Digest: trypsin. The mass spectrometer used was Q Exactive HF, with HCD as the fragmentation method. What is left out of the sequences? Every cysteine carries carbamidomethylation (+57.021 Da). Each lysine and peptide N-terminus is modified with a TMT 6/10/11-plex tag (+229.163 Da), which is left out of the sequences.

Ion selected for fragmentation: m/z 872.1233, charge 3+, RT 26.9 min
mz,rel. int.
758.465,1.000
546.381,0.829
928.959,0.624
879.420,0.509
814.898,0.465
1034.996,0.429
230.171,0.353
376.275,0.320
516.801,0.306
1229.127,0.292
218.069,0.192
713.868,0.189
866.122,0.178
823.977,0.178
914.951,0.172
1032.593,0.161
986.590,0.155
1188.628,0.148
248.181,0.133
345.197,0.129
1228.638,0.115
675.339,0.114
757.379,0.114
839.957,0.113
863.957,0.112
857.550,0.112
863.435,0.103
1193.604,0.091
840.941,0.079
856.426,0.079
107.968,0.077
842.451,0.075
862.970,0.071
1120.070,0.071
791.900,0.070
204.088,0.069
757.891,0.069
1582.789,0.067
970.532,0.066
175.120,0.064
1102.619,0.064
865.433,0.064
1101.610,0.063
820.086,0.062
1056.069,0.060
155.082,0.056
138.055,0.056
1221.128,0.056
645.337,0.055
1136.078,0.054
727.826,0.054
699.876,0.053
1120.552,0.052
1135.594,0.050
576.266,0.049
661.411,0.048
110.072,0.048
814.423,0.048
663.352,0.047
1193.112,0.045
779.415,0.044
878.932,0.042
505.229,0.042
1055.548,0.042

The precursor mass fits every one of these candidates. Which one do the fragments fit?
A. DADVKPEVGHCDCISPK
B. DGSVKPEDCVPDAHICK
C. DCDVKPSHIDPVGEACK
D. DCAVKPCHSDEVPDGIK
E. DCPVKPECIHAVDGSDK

Chosen: D (DCAVKPCHSDEVPDGIK). Matching the b and y ions to the spectrum gives 4 for A, 5 for B, 5 for C, 26 for D and 6 for E.

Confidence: secure, 99%
Labelled peaks:
ion	m/z
H immonium	110.072
tag ion	230.171
b1	345.197
y1	376.275
b2	505.229
b5^2	516.801
y3	546.381
b3	576.266
b7^2	645.337
y4	661.411
y10^2	663.352
b4	675.339
b8^2	713.868
b9^2	757.379
y5	758.465
y12^2	791.900
b10^2	814.898
precursor-H2O^3	866.122
b11^2	879.420
b12^2	928.959
y13^2	970.532
y7	986.590
b5	1032.593
b14^2	1034.996
y8	1101.610
y8 13C	1102.619
b16^2	1120.070
y16^2	1135.594
y9	1188.628
y12	1582.789